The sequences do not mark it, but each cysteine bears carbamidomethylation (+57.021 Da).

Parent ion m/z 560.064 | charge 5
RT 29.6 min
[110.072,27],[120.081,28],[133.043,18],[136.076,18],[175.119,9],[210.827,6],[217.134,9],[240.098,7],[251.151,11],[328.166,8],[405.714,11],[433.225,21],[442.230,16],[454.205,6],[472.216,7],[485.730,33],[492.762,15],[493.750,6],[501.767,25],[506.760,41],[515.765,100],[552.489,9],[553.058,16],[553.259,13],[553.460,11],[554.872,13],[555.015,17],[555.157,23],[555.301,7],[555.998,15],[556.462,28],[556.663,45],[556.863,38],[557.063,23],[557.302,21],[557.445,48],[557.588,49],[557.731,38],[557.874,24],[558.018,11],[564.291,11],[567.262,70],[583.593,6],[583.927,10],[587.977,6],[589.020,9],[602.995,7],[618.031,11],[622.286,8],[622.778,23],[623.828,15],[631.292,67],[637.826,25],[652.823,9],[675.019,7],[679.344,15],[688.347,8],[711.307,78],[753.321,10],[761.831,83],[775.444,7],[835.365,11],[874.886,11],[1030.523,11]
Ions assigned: imm. H (110.072), imm. F (120.081), imm. C(cam) (133.043), imm. Y (136.076), y1 (175.119), b2 (251.151), y7(2+) (405.714), b8-H2O(2+) (433.225), b8(2+) (442.230), y8(2+) (485.730), b9-H2O(2+) (506.760), b9(2+) (515.765), p-H2O(5+) (556.462), p-NH3(5+) (556.663), p-NH3(5+) isotope (556.863), p-NH3(5+) 2nd isotope (557.063), b10(2+) (564.291), y9(2+) (567.262), y10-H2O(2+) (622.286), y10-NH3(2+) (622.778), y10(2+) (631.292), b11(2+) (637.826), b12-H2O(2+) (679.344), b12(2+) (688.347), y11(2+) (711.307), y12-NH3(2+) (753.321), y12(2+) (761.831), y13(2+) (835.365), y14-H2O(2+) (874.886), b9 (1030.523)
Likeliest peptide: HLHIHSGTFPFTCQYCSYGATRR
Confidence: 0.99
PTMs: only the fixed ones; Calculated monoisotopic mass: 2795.2809 Da; Matched intensity: 65%; Protein: Zinc finger protein 518A (ZNF518A, Q6AHZ1); Position in protein: 252-274; Residues the ladder does not order: H1-L2, H3-T8, S17-R22

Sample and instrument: The sample was prepared from Homo sapiens. Protein cleavage by trypsin. Fragmentation by HCD.